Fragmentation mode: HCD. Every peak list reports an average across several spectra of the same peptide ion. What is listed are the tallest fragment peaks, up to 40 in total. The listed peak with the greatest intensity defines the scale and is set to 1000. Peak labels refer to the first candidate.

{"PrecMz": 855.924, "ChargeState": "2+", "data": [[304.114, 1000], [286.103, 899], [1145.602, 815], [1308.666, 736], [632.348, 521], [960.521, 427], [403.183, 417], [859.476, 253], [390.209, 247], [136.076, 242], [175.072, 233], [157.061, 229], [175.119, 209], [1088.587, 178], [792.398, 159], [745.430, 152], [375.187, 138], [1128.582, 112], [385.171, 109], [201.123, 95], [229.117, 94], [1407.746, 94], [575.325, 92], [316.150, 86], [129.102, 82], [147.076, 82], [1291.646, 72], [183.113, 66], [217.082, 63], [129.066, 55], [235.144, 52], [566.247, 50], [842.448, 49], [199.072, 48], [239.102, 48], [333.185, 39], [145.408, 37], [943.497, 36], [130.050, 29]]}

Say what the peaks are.
175.119 is y1 +R, 333.185 is y3 +GT, 390.209 is y4 +G, 575.325 is y6 +GK, 632.348 is y7 +G, 745.430 is y8 +I, 859.476 is y9 +N, 960.521 is y10 +T, 1088.587 is y11 +Q, 1145.602 is y12 +G, 1308.666 is y13 +Y, 1407.746 is y14 +V, 175.072 is b2 +SS, 304.114 is b3 +E, 403.183 is b4 +V, 566.247 is b5 +Y, 842.448 is y9-NH3, 943.497 is y10-NH3, 1128.582 is y12-NH3, 1291.646 is y13-NH3, 157.061 is b2-H2O, 286.103 is b3-H2O, 385.171 is b4-H2O, 147.076 is a2, 375.187 is a4, 199.072 is int SE-H2O, 201.123 is int EV-CO, 217.082 is int SE, 229.117 is int EV, 316.150 is int SEV, 136.076 is imm(Y)

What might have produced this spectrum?
SSEVYGQTNIGGKGGTR (0.99)

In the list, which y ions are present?
y1, y3, y4, y6, y7, y8, y9, y10, y11, y12, y13 and y14.

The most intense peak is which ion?
The signal at m/z 304.114 is annotated b3: the first 3 residues (SSE), charge 1+.

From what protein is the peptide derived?
Glycerol kinase (glpK, P0A6F3), residues 221 to 237.